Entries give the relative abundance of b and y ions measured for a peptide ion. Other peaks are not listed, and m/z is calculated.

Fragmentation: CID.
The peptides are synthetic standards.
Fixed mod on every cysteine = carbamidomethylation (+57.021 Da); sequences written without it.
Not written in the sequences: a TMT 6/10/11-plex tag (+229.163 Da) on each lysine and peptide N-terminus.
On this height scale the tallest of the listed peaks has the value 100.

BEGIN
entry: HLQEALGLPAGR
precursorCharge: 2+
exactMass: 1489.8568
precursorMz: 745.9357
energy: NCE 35
| peak_mz | Relative [%] | annotation |
| ----- | ----- | ----- |
| 232.140 | 1 | y(2) |
| 285.672 | 1 | y(6)²⁺ |
| 303.178 | 1 | y(3) |
| 342.214 | 1 | y(7)²⁺ |
| 367.229 | 28 | b(1) |
| 377.732 | 4 | y(8)²⁺ |
| 400.230 | 29 | y(4) |
| 442.253 | 3 | y(9)²⁺ |
| 461.271 | 4 | b(6)²⁺ |
| 480.313 | 19 | b(2) |
| 489.782 | 38 | b(7)²⁺ |
| 506.283 | 1 | y(10)²⁺ |
| 513.314 | 10 | y(5) |
| 546.324 | 8 | b(8)²⁺ |
| 562.825 | 38 | y(11)²⁺ |
| 570.336 | 24 | y(6) |
| 594.851 | 2 | b(9)²⁺ |
| 608.372 | 15 | b(3) |
| 630.369 | 7 | b(10)²⁺ |
| 658.880 | 10 | b(11)²⁺ |
| 683.420 | 18 | y(7) |
| 737.414 | 100 | b(4) |
| 754.457 | 26 | y(8) |
| 808.451 | 16 | b(5) |
| 883.500 | 16 | y(9) |
| 921.536 | 18 | b(6) |
| 978.557 | 19 | b(7) |
| 1011.558 | 31 | y(10) |
| 1091.641 | 42 | b(8) |
| 1124.642 | 44 | y(11) |
| 1188.694 | 1 | b(9) |
| 1259.731 | 2 | b(10) |
| 1316.752 | 6 | b(11) |
END

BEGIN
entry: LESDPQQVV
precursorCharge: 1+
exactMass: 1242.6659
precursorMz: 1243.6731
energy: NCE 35
| peak_mz | Relative [%] | annotation |
| ----- | ----- | ----- |
| 472.297 | 7 | b(2) |
| 559.329 | 4 | b(3) |
| 570.325 | 2 | y(5) |
| 674.356 | 100 | b(4) |
| 899.467 | 7 | b(6) |
| 1027.526 | 29 | b(7) |
| 1126.594 | 51 | b(8) |
END

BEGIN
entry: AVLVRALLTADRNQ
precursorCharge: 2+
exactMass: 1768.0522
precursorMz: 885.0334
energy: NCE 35
| peak_mz | Relative [%] | annotation |
| ----- | ----- | ----- |
| 301.207 | 4 | b(1) |
| 400.276 | 10 | b(2) |
| 417.220 | 17 | y(3) |
| 476.829 | 1 | b(7)²⁺ |
| 513.360 | 6 | b(3) |
| 532.247 | 1 | y(4) |
| 533.371 | 1 | b(8)²⁺ |
| 579.323 | 5 | y(10)²⁺ |
| 583.895 | 9 | b(9)²⁺ |
| 603.284 | 1 | y(5) |
| 612.428 | 5 | b(4) |
| 619.413 | 2 | b(10)²⁺ |
| 628.857 | 1 | y(11)²⁺ |
| 676.927 | 20 | b(11)²⁺ |
| 685.399 | 2 | y(12)²⁺ |
| 704.332 | 4 | y(6) |
| 734.933 | 6 | y(13)²⁺ |
| 754.977 | 65 | b(12)²⁺ |
| 768.529 | 7 | b(5) |
| 811.999 | 100 | b(13)²⁺ |
| 817.416 | 4 | y(7) |
| 839.566 | 4 | b(6) |
| 930.500 | 3 | y(8) |
| 952.651 | 3 | b(7) |
| 1001.537 | 7 | y(9) |
| 1065.735 | 4 | b(8) |
| 1157.639 | 2 | y(10) |
| 1166.782 | 2 | b(9) |
| 1237.819 | 2 | b(10) |
| 1256.707 | 1 | y(11) |
| 1352.846 | 42 | b(11) |
| 1369.791 | 2 | y(12) |
| 1508.947 | 2 | b(12) |
END

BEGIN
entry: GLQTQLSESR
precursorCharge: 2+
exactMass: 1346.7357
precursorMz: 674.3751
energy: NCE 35
| peak_mz | Relative [%] | annotation |
| ----- | ----- | ----- |
| 262.151 | 77 | y(2) |
| 287.192 | 26 | b(1) |
| 391.194 | 3 | y(3) |
| 400.276 | 29 | b(2) |
| 478.226 | 14 | y(4) |
| 528.334 | 26 | b(3) |
| 531.283 | 3 | y(9)²⁺ |
| 591.310 | 17 | y(5) |
| 629.382 | 34 | b(4) |
| 719.368 | 11 | y(6) |
| 757.441 | 54 | b(5) |
| 820.416 | 23 | y(7) |
| 870.525 | 51 | b(6) |
| 948.474 | 17 | y(8) |
| 957.557 | 20 | b(7) |
| 1061.559 | 9 | y(9) |
| 1086.599 | 100 | b(8) |
| 1173.631 | 77 | b(9) |
END

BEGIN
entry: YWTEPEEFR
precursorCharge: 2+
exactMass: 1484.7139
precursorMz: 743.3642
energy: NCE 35
| peak_mz | Relative [%] | annotation |
| ----- | ----- | ----- |
| 322.187 | 52 | y(2) |
| 393.234 | 26 | b(1) |
| 451.230 | 16 | y(3) |
| 579.313 | 17 | b(2) |
| 580.273 | 5 | y(4) |
| 677.325 | 82 | y(5) |
| 680.361 | 14 | b(3) |
| 806.368 | 8 | y(6) |
| 809.403 | 100 | b(4) |
| 906.456 | 2 | b(5) |
| 907.416 | 22 | y(7) |
| 1035.499 | 31 | b(6) |
| 1093.495 | 36 | y(8) |
| 1164.541 | 62 | b(7) |
| 1311.609 | 8 | b(8) |
END

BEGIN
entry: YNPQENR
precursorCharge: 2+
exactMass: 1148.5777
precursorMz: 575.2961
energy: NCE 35
| peak_mz | Relative [%] | annotation |
| ----- | ----- | ----- |
| 175.119 | 9 | y(1) |
| 273.635 | 3 | y(4)²⁺ |
| 289.162 | 67 | y(2) |
| 322.162 | 1 | y(5)²⁺ |
| 393.234 | 23 | b(1) |
| 418.204 | 7 | y(3) |
| 507.276 | 77 | b(2) |
| 546.263 | 5 | y(4) |
| 604.329 | 3 | b(3) |
| 643.316 | 42 | y(5) |
| 732.388 | 33 | b(4) |
| 757.359 | 34 | y(6) |
| 861.430 | 100 | b(5) |
| 975.473 | 41 | b(6) |
END

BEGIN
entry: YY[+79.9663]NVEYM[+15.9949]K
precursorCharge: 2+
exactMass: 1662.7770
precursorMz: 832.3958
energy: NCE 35
| peak_mz | Relative [%] | annotation |
| ----- | ----- | ----- |
| 376.276 | 32 | y(1) |
| 393.234 | 14 | b(1) |
| 457.746 | 2 | y(5)²⁺ |
| 523.311 | 16 | y(2) |
| 636.263 | 12 | b(2) |
| 686.374 | 53 | y(3) |
| 750.306 | 32 | b(3) |
| 815.417 | 31 | y(4) |
| 849.375 | 42 | b(4) |
| 914.485 | 12 | y(5) |
| 978.417 | 100 | b(5) |
| 1028.528 | 9 | y(6) |
| 1141.480 | 43 | b(6) |
| 1271.558 | 13 | y(7) |
| 1288.516 | 20 | b(7) |
END

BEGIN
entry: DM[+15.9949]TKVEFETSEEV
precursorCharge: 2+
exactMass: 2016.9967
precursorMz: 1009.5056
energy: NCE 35
| peak_mz | Relative [%] | annotation |
| ----- | ----- | ----- |
| 345.197 | 8 | b(1) |
| 492.233 | 12 | b(2) |
| 589.828 | 6 | b(6)²⁺ |
| 593.280 | 1 | b(3) |
| 663.362 | 5 | b(7)²⁺ |
| 693.294 | 3 | y(6) |
| 727.884 | 19 | b(8)²⁺ |
| 763.893 | 3 | y(11)²⁺ |
| 778.408 | 16 | b(9)²⁺ |
| 821.924 | 11 | b(10)²⁺ |
| 837.411 | 21 | y(12)²⁺ |
| 840.362 | 4 | y(7) |
| 886.445 | 40 | b(11)²⁺ |
| 950.538 | 100 | b(4) |
| 1049.607 | 5 | b(5) |
| 1068.473 | 2 | y(9) |
| 1178.649 | 4 | b(6) |
| 1325.718 | 3 | b(7) |
| 1425.731 | 2 | y(10) |
| 1454.760 | 2 | b(8) |
| 1673.814 | 7 | y(12) |
END

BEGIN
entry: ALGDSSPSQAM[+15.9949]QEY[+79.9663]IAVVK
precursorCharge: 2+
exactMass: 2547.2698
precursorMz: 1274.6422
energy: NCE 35
| peak_mz | Relative [%] | annotation |
| ----- | ----- | ----- |
| 376.276 | 14 | y(1) |
| 414.291 | 5 | b(2) |
| 471.313 | 9 | b(3) |
| 475.344 | 29 | y(2) |
| 574.413 | 10 | y(3) |
| 586.340 | 100 | b(4) |
| 645.450 | 20 | y(4) |
| 673.372 | 13 | b(5) |
| 758.534 | 11 | y(5) |
| 760.404 | 38 | b(6) |
| 802.901 | 4 | y(11)²⁺ |
| 857.457 | 6 | b(7) |
| 938.460 | 3 | y(14)²⁺ |
| 944.489 | 7 | b(8) |
| 981.976 | 2 | y(15)²⁺ |
| 1001.563 | 15 | y(6) |
| 1039.489 | 4 | y(16)²⁺ |
| 1068.000 | 6 | y(17)²⁺ |
| 1072.547 | 24 | b(9) |
| 1124.542 | 11 | y(18)²⁺ |
| 1130.606 | 8 | y(7) |
| 1143.584 | 31 | b(10) |
| 1258.665 | 4 | y(8) |
| 1290.620 | 5 | b(11) |
| 1405.700 | 8 | y(9) |
| 1418.678 | 6 | b(12) |
| 1476.737 | 14 | y(10) |
| 1547.721 | 11 | b(13) |
| 1604.796 | 3 | y(11) |
| 1691.828 | 9 | y(12) |
| 1788.880 | 27 | y(13) |
| 1790.751 | 7 | b(14) |
| 1875.912 | 6 | y(14) |
| 1903.835 | 9 | b(15) |
| 1962.944 | 46 | y(15) |
| 1974.872 | 11 | b(16) |
END

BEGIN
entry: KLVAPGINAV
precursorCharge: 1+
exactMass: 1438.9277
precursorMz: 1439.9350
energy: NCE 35
| peak_mz | Relative [%] | annotation |
| ----- | ----- | ----- |
| 570.325 | 3 | y(6) |
| 587.428 | 30 | b(1) |
| 641.362 | 3 | y(7) |
| 700.512 | 31 | b(2) |
| 799.581 | 63 | b(3) |
| 870.618 | 100 | b(4) |
| 967.670 | 1 | b(5) |
| 1024.692 | 9 | b(6) |
| 1137.776 | 22 | b(7) |
| 1251.819 | 18 | b(8) |
| 1322.856 | 21 | b(9) |
END